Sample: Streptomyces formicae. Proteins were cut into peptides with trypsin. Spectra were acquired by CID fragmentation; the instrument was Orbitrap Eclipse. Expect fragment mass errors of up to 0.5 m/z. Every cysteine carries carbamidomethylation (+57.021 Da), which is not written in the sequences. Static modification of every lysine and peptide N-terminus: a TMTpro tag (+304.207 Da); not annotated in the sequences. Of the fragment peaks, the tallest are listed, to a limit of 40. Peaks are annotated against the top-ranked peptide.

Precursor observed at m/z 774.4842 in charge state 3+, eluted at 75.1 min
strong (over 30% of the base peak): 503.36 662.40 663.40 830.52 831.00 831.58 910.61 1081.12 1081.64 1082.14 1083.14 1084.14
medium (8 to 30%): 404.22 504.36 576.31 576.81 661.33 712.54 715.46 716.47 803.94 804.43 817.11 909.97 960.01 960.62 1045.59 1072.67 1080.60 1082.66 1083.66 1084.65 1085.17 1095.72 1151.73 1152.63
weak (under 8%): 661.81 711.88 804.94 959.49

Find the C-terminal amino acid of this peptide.
K, that is, lysine.

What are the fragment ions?
404.22: b1; 503.36: b2; 504.36: b2 isotope; 576.81: b9-H2O^2 or y5^2; 661.33: y7^2; 662.40: y3; 663.40: y3 isotope; 711.88: y8^2; 715.46: b4; 804.43: y10^2; 831.00: b11^2; 909.97: y12^2; 960.01: y13^2; 1151.73: y5; 1152.63: y5 isotope

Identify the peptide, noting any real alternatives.
VVPDLATGLGKPNK (very high, 99%)

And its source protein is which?
Solute-binding protein family 5 domain-containing protein (KY5_5282, A0A291QES0), residues 95 to 108.

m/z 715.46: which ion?
The signal at m/z 715.46 is annotated b4: the first 4 residues (VVPD), charge 1+.

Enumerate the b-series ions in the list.
b1, b2, b4 and b11.

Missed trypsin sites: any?
No.